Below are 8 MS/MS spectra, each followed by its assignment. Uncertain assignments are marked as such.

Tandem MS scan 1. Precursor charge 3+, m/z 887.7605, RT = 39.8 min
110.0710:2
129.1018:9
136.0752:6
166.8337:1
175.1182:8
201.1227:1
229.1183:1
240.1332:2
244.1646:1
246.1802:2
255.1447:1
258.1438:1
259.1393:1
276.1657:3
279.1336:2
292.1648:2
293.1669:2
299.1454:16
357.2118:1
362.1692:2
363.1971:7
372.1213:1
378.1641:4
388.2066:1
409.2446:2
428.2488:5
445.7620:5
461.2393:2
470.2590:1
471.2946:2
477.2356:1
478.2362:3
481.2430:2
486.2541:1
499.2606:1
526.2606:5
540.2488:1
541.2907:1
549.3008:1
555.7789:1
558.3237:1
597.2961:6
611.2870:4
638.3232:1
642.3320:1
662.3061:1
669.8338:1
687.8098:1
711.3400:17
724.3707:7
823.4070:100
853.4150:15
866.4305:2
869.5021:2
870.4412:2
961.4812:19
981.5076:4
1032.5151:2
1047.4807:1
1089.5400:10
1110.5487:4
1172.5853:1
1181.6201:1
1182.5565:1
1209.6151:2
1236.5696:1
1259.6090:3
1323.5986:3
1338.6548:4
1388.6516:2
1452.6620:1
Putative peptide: [+43.0058]-N[+0.9840]RPGSALEKEVESMGAHLNAYSTR
Certainty: 75%
Other candidates: [+43.0058]-NRPGSALEKEVESMGAHLNAYSTR as its M+1 isotope, probability 10%
Deamidation and a 13C precursor both add about 1 Da.
Taxon: Homo sapiens
Peaks accounted for (first sequence): 110.0710 -> imm. H, 136.0752 -> imm. Y, 175.1182 -> y1+, 259.1393 -> y2-NH3+, 276.1657 -> y2+, 357.2118 -> int KEV, 362.1692 -> b7-NH3++, 363.1971 -> y3+, 481.2430 -> y8++, 486.2541 -> int EKEV, 526.2606 -> y4+, 597.2961 -> y5+, 711.3400 -> y6+, 961.4812 -> y8+, 1032.5151 -> y9+, 1089.5400 -> y10+

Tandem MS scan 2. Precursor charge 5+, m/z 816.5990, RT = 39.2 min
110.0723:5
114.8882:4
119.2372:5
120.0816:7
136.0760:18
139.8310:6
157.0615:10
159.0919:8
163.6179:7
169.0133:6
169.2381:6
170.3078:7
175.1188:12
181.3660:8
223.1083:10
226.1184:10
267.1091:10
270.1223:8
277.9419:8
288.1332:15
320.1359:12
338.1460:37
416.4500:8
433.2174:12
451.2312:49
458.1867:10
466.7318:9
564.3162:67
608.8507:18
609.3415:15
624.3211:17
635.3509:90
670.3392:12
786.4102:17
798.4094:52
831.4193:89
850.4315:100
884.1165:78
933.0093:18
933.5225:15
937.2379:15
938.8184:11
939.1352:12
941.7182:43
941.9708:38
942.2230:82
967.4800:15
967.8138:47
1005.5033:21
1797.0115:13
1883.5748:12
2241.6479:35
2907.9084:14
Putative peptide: EWPQTHQASISYTGPTERPPN[+0.9840]EPEETPVQRPSLYR
Certainty: 35%
Other candidates: EWPQTHQASISYTGPTERPPNEPEETPVQRPSLYR as its M+1 isotope, probability 20%
Peaks accounted for (first sequence): 110.0723 -> imm. H, 136.0760 -> imm. Y, 159.0919 -> imm. W, 175.1188 -> y1+, 288.1332 -> a2+, 608.8507 -> y10++, 635.3509 -> y5+, 786.4102 -> y13++, 967.8138 -> y25+++, 1005.5033 -> y17++

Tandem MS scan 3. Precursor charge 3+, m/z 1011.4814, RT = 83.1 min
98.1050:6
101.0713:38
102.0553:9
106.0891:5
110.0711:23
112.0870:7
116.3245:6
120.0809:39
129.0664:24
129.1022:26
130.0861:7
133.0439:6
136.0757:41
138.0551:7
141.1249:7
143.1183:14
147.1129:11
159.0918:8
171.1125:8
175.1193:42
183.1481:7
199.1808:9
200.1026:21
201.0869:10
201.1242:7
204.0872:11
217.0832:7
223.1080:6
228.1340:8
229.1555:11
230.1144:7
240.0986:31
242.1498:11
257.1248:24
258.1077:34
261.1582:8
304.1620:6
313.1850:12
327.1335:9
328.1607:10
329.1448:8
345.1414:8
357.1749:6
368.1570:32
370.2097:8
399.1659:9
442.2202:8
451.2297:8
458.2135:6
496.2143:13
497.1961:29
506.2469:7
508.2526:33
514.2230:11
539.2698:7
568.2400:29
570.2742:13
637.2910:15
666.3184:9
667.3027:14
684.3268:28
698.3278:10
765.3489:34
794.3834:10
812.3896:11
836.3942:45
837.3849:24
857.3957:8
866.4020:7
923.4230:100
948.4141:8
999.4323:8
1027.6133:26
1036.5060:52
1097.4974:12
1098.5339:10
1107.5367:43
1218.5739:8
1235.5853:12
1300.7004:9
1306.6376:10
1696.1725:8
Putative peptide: QQGAEAVQAQQLAEGASEQALSAQEGFER as its M+1 isotope
Certainty: 85%
Other candidates: none
Modifications: none
Taxon: Homo sapiens
Peaks accounted for: 101.0713 -> a1+, 102.0553 -> imm. E, 112.0870 -> imm. R-NH3, 120.0809 -> imm. F, 129.0664 -> int GA, 143.1183 -> int AV-CO, 171.1125 -> int AV, 175.1193 -> y1+, 200.1026 -> int QA, 201.0869 -> int AE, 201.1242 -> int LS, 217.0832 -> int SE, 228.1340 -> int VQ, 230.1144 -> int EQ-CO, 240.0986 -> b2-NH3+, 242.1498 -> int QL, 257.1248 -> b2+, 258.1077 -> int EQ, 304.1620 -> y2+, 313.1850 -> int QLA, 328.1607 -> int QAQ, 329.1448 -> int EQA, 345.1414 -> int SEQ, 368.1570 -> b4-NH3+, 370.2097 -> int QQL, 451.2297 -> y3+, 496.2143 -> b5-H2O+, 497.1961 -> b5-NH3+, 508.2526 -> y4+, 514.2230 -> b5+, 568.2400 -> b6-NH3+, 637.2910 -> y5+, 666.3184 -> b7-H2O+, 667.3027 -> b7-NH3+, 684.3268 -> b7+, 765.3489 -> y6+, 794.3834 -> b8-H2O+, 812.3896 -> b8+, 836.3942 -> y7+, 866.4020 -> b9-NH3+, 923.4230 -> y8+, 1036.5060 -> y9+, 1107.5367 -> y10+, 1218.5739 -> y11-NH3+, 1235.5853 -> y11+, 1306.6376 -> b13-NH3+

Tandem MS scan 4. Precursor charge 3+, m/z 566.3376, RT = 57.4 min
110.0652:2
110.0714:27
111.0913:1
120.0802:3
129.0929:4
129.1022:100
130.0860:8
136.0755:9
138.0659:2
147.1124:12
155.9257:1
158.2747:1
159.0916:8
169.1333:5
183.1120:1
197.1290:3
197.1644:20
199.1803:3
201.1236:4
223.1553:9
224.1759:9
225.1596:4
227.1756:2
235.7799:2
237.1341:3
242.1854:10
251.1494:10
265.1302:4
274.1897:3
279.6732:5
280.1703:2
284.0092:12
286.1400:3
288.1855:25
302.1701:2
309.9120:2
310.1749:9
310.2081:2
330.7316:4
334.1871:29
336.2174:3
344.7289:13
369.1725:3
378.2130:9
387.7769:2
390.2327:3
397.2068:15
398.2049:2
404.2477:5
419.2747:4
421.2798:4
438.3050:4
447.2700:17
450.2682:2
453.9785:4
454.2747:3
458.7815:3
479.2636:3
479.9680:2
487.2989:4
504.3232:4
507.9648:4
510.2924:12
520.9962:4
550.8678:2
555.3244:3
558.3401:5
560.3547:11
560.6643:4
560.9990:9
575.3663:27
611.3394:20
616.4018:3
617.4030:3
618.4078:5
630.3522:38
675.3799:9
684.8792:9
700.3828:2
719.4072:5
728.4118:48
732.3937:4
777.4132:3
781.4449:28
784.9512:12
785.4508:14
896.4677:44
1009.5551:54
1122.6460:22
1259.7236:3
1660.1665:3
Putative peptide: KLPVHILDGLTLSYK
Certainty: 99%
Other candidates: none
Modifications: none
Error: -0.8 ppm
Taxon: Homo sapiens
Peaks accounted for: 110.0714 -> imm. H, 129.1022 -> y1-H2O+, 130.0860 -> y1-NH3+, 136.0755 -> imm. Y, 147.1124 -> y1+, 169.1333 -> int PV-CO, 183.1120 -> int LS-H2O, 197.1290 -> int PV, 199.1803 -> int IL-CO, 201.1236 -> int LS, 223.1553 -> int HI-CO, 224.1759 -> b2-H2O+, 225.1596 -> b2-NH3+, 227.1756 -> int IL, 237.1341 -> int VH, 242.1854 -> b2+, 251.1494 -> int HI, 279.6732 -> b5-NH3++, 286.1400 -> int LDG, 288.1855 -> b5++, 302.1701 -> int TLS, 310.1749 -> y2+, 334.1871 -> int PVH, 336.2174 -> b6-NH3++, 344.7289 -> b6++, 397.2068 -> y3+, 421.2798 -> b4-NH3+, 438.3050 -> b4+, 447.2700 -> int LPVH, 450.2682 -> b8-NH3++, 458.7815 -> b8++, 479.2636 -> int HILD, 487.2989 -> b9++, 510.2924 -> y4+, 558.3401 -> b5-NH3+, 560.3547 -> int PVHIL, 560.6643 -> p-NH3+++, 575.3663 -> b5+, 611.3394 -> y5+, 630.3522 -> y11++, 675.3799 -> int PVHILD, 719.4072 -> y13-H2O++, 728.4118 -> y13++, 781.4449 -> y7+, 784.9512 -> y14++, 785.4508 -> y14++ isotope, 896.4677 -> y8+, 1009.5551 -> y9+, 1122.6460 -> y10+

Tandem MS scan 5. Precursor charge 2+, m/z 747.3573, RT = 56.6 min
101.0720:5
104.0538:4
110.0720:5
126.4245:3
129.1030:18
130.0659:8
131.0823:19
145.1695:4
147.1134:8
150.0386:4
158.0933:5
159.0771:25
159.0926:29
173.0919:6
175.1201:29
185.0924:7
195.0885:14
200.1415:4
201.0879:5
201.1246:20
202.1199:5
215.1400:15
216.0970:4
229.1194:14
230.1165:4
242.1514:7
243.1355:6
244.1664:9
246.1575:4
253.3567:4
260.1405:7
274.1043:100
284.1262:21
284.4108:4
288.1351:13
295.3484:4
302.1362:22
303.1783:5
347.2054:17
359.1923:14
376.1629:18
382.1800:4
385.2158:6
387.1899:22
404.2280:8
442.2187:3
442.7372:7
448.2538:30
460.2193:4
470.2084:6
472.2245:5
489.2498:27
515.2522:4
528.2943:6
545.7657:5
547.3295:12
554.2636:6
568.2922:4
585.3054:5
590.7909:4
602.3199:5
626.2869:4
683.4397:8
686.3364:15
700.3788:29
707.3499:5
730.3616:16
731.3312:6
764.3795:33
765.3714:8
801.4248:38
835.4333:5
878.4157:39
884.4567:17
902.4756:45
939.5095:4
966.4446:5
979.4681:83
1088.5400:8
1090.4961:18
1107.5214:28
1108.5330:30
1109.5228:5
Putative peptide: SADLQTNGC[+57.0215]VTTAR
Certainty: 99%
Other candidates: none
Modifications: carbamidomethylation on C9
Error: +4.0 ppm
Taxon: Homo sapiens
Peaks accounted for: 101.0720 -> imm. Q, 131.0823 -> a2+, 158.0933 -> y1-NH3+, 159.0771 -> b2+, 173.0919 -> int TA, 175.1201 -> y1+, 201.1246 -> int VT, 202.1199 -> int QT-CO, 216.0970 -> int TN, 229.1194 -> int DL, 230.1165 -> int QT, 242.1514 -> int LQ, 246.1575 -> y2+, 274.1043 -> b3+, 347.2054 -> y3+, 359.1923 -> a4+, 387.1899 -> b4+, 448.2538 -> y4+, 515.2522 -> b5+, 547.3295 -> y5+, 554.2636 -> y10++, 707.3499 -> y6+, 764.3795 -> y7+, 878.4157 -> y8+, 979.4681 -> y9+, 1090.4961 -> y10-NH3+, 1107.5214 -> y10+, 1108.5330 -> y10+ isotope

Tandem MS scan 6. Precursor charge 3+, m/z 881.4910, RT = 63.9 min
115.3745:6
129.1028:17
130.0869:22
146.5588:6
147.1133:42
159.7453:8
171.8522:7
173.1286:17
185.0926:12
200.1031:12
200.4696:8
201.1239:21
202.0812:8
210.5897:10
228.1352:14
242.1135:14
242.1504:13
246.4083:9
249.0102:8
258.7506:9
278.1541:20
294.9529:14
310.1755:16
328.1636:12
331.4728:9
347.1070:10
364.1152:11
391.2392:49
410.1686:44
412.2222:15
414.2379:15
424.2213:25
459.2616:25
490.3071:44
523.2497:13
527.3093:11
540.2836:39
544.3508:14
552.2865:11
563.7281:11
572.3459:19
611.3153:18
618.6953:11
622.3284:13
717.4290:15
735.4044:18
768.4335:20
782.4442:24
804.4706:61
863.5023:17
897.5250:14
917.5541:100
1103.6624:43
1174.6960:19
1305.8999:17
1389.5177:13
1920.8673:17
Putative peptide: SLSTAQLVQPSGGLQASVISNIVLMK as its M+1 isotope
Certainty: 35%
Other candidates: SLSTAQLVQPSGGLQ[+0.9840]ASVISNIVLMK, probability 25%; SLSTAQLVQ[+0.9840]PSGGLQASVISNIVLMK, probability 25%
Taxon: Homo sapiens
Peaks accounted for (first sequence): 129.1028 -> y1-H2O+, 130.0869 -> y1-NH3+, 147.1133 -> y1+, 173.1286 -> a2+, 185.0926 -> int PS, 200.1031 -> int AQ, 201.1239 -> b2+, 202.0812 -> int SN, 228.1352 -> int VQ, 242.1135 -> int PSG, 242.1504 -> int QL, 278.1541 -> y2+, 391.2392 -> y3+, 412.2222 -> int VQPS, 414.2379 -> int TAQL, 490.3071 -> y4+, 540.2836 -> int PSGGLQ, 717.4290 -> y6+, 782.4442 -> b8-H2O+, 804.4706 -> y7+, 917.5541 -> y8+, 1103.6624 -> y10+, 1174.6960 -> y11+

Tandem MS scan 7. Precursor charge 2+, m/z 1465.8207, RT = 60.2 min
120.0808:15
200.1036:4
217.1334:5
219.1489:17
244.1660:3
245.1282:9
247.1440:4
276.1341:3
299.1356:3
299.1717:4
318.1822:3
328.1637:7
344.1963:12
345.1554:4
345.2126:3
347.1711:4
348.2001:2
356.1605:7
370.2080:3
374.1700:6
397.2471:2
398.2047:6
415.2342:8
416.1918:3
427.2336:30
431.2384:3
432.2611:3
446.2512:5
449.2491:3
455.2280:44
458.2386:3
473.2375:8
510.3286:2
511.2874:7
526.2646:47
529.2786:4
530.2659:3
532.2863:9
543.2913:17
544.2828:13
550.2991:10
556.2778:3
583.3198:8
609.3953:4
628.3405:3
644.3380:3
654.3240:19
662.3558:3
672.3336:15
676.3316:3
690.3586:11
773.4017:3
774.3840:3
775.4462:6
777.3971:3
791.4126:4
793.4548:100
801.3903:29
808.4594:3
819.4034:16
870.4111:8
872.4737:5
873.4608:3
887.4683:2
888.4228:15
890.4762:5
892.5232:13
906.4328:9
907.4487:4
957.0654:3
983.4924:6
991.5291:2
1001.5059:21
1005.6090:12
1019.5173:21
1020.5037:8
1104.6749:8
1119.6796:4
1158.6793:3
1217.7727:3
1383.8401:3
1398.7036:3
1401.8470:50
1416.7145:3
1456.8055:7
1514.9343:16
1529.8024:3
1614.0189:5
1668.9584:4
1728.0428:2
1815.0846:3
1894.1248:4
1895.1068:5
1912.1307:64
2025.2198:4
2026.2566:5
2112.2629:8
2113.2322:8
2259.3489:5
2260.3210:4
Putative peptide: EPFVAQFSLPSNVLPSLVLVPLHTTPK
Certainty: 99%
Other candidates: none
Modifications: none
Error: -1.7 ppm
Taxon: Homo sapiens
Peaks accounted for: 120.0808 -> imm. F, 200.1036 -> int AQ, 217.1334 -> int PF-CO, 219.1489 -> int FV-CO, 244.1660 -> y2+, 245.1282 -> int PF, 247.1440 -> int FV, 276.1341 -> int QF, 299.1356 -> int PSN, 299.1717 -> int VAQ, 318.1822 -> int FVA, 344.1963 -> int PFV, 345.2126 -> y3+, 347.1711 -> int AQF, 348.2001 -> int PLH, 356.1605 -> b3-H2O+, 374.1700 -> b3+, 397.2471 -> int VLPS, 398.2047 -> int PSNV, 415.2342 -> int PFVA, 449.2491 -> int PLHT, 455.2280 -> b4-H2O+, 473.2375 -> b4+, 510.3286 -> int PSLVL, 511.2874 -> int PSNVL, 526.2646 -> b5-H2O+, 543.2913 -> int PFVAQ, 544.2828 -> b5+, 550.2991 -> int PLHTT, 583.3198 -> y5+, 609.3953 -> int PSLVLV, 644.3380 -> a6+, 654.3240 -> b6-H2O+, 672.3336 -> b6+, 690.3586 -> int PFVAQF, 775.4462 -> y7-H2O+, 791.4126 -> a7+, 793.4548 -> y7+, 801.3903 -> b7-H2O+, 819.4034 -> b7+, 888.4228 -> b8-H2O+, 892.5232 -> y8+, 906.4328 -> b8+, 991.5291 -> a9+, 1001.5059 -> b9-H2O+, 1005.6090 -> y9+, 1019.5173 -> b9+, 1104.6749 -> y10+, 1217.7727 -> y11+, 1383.8401 -> y13-H2O+, 1398.7036 -> b13-H2O+, 1401.8470 -> y13+, 1416.7145 -> b13+, 1456.8055 -> p-H2O++, 1514.9343 -> y14+, 1529.8024 -> b14+, 1614.0189 -> y15+, 1728.0428 -> y16+, 1815.0846 -> y17+, 1894.1248 -> y18-H2O+, 1895.1068 -> y18-NH3+, 1912.1307 -> y18+, 2025.2198 -> y19+, 2112.2629 -> y20+

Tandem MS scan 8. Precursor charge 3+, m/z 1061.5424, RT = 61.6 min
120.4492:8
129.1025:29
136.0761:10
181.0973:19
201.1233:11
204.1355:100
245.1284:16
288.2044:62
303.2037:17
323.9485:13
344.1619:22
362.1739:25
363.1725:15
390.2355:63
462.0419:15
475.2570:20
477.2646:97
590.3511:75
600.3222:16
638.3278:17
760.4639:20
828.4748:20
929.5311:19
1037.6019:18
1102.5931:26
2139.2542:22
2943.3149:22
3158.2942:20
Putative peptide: PTYIYGEGGPFLSASINEALNNNGILSSVGK
Certainty: 90%
Other candidates: none
Modifications: none
Error: +3.8 ppm
Taxon: Homo sapiens
Peaks accounted for: 129.1025 -> y1-H2O+, 136.0761 -> imm. Y, 181.0973 -> b2-H2O+, 201.1233 -> int LS, 204.1355 -> y2+, 245.1284 -> int PF, 303.2037 -> y3+, 344.1619 -> b3-H2O+, 362.1739 -> b3+, 390.2355 -> y4+, 475.2570 -> b4+, 477.2646 -> y5+, 590.3511 -> y6+, 638.3278 -> b5+, 760.4639 -> y8+, 1102.5931 -> y11+

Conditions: Source species: Homo sapiens. Proteolysis was carried out with trypsin. Method used for fragmentation: HCD.